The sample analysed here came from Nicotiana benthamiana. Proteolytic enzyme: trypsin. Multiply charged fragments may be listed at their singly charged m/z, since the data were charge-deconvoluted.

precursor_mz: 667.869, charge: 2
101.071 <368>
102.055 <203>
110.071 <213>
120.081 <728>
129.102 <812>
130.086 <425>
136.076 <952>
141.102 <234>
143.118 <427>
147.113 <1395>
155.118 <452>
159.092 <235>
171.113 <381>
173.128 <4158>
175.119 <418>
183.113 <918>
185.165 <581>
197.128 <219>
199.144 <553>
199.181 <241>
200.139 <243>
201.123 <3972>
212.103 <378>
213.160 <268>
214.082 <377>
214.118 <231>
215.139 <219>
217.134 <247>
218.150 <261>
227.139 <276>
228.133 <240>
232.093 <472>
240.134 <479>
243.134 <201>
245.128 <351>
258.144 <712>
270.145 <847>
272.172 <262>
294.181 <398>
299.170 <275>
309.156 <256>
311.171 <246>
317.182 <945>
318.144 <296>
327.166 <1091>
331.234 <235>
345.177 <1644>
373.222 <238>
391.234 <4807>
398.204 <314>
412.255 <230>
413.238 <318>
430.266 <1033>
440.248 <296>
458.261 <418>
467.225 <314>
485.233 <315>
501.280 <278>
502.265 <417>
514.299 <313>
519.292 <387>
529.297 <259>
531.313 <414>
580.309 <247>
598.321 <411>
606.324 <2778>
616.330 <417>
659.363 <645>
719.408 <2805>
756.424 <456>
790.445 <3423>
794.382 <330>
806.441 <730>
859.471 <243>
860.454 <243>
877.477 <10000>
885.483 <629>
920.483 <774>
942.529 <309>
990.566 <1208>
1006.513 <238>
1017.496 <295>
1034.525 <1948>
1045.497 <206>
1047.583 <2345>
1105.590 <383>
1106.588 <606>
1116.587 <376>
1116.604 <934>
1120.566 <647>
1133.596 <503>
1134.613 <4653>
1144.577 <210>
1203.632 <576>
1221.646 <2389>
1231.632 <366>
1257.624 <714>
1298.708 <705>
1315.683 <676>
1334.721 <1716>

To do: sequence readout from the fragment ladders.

With m/z 667.869 and charge 2+, the precursor has a neutral mass of 1333.723 Da.

y series, reading in from the C-terminus, initial value water plus a proton (19.018):
y1 147.113: +128.095 = K
y2 294.181: +147.068 = F
y3 391.234: +97.053 = P
y4 519.292: +128.058 = Q
y5 606.324: +87.032 = S
y6 719.408: +113.084 = L/I
y7 790.445: +71.037 = A
y8 877.477: +87.032 = S
y9 990.566: +113.089 = L/I
y10 1047.583: +57.017 = G
y11 1134.613: +87.030 = S
y12 1221.646: +87.033 = S
Going from the last y ion to the whole peptide (MH+): 113.08 = L/I

The b ladder begins at 1.007 (a proton) and is read from the N-terminus:
b2 201.123: +200.116 = possibly L/I + S, or T + V (order not shown)
b4 345.177: +144.054 = possibly G + S (order not shown)
b5 458.261: +113.084 = L/I
b7 616.330: +158.069 = possibly A + S, or G + T (order not shown)

Peptide match LSSGLSALSQPFK; calc. mass 1333.724 Da. The ladders do not distinguish L from I.

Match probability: 0.99
Ion assignments: 101.071 [imm(Q)]; 120.081 [imm(F)]; 129.102 [y1-H2O]; 130.086 [y1-NH3]; 143.118 [int GL-CO]; 147.113 [y1]; 171.113 [int GL]; 173.128 [a2]; 183.113 [b2-H2O]; 201.123 [b2]; 214.082 [int SSG-H2O]; 217.134 [int PF-CO]; 232.093 [int SSG]; 240.134 [int SGL-H2O]; 245.128 [int PF]; 258.144 [int SGL]; 270.145 [b3-H2O]; 294.181 [y2]; 317.182 [a4]; 327.166 [b4-H2O]; 345.177 [b4]; 373.222 [y3-H2O]; 391.234 [y3]; 430.266 [a5]; 440.248 [b5-H2O]; 458.261 [b5]; 501.280 [y4-H2O]; 502.265 [y4-NH3]; 519.292 [y4]; 598.321 [b7-H2O]; 606.324 [y5]; 616.330 [b7]; 719.408 [y6]; 790.445 [y7]; 859.471 [y8-H2O]; 860.454 [y8-NH3]; 877.477 [y8]; 990.566 [y9]; 1047.583 [y10]; 1116.604 [y11-H2O]; 1134.613 [y11]; 1203.632 [y12-H2O]; 1221.646 [y12]